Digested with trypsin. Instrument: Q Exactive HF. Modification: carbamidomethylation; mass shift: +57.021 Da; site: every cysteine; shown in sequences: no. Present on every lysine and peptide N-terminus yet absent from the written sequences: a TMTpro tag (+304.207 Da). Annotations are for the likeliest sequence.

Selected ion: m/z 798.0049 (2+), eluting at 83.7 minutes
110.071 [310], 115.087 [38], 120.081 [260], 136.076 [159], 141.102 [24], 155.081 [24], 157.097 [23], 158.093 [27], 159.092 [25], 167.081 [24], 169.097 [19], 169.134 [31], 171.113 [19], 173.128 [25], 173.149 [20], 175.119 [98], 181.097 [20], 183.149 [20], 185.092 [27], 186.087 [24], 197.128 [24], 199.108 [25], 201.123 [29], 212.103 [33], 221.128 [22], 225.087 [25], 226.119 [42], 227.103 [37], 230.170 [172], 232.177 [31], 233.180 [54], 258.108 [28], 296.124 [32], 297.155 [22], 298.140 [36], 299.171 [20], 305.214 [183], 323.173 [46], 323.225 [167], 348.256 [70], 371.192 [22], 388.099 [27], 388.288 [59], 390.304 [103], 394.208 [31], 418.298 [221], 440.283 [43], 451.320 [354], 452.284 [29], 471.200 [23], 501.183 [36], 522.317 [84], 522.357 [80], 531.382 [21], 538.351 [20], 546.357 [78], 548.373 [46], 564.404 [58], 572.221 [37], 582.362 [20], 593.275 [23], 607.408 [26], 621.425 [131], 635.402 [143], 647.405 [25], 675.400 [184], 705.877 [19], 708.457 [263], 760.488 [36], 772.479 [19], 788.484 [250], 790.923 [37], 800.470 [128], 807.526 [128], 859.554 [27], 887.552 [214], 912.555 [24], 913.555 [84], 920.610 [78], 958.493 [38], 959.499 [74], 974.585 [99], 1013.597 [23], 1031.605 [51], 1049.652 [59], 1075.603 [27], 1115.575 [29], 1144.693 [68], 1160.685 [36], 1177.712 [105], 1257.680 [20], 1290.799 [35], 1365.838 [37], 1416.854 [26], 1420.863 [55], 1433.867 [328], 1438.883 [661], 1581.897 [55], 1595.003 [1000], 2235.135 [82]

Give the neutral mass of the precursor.
In daltons, 1593.995, from (m/z − 1.00728) × 2.

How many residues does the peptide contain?
Residues: 9.

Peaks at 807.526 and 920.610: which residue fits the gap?
The step is 113.084; leucine or isoleucine (L/I) has residue mass 113.084 and matches it.

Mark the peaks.
y1 +K: 451.320
y2 +L: 564.404
y3 +G: 621.425
y4 +S: 708.457
y5 +V: 807.526
y6 +L: 920.610
y7 +E: 1049.652
y8 +Q: 1177.712
b1 +I: 418.298
b2 +Q: 546.357
b3 +E: 675.400
b4 +L: 788.484
b5 +V: 887.552
b6 +S: 974.585
b7 +G: 1031.605
b8 +L: 1144.693
y8-NH3: 1160.685
b7-H2O: 1013.597
a1: 390.304
a3: 647.405
a4: 760.488
a5: 859.554
precursor: 1595.003
int(QEL): 371.192
cleaved tag: 305.214

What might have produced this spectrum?
IQELVSGLK
Confidence: confident, 99%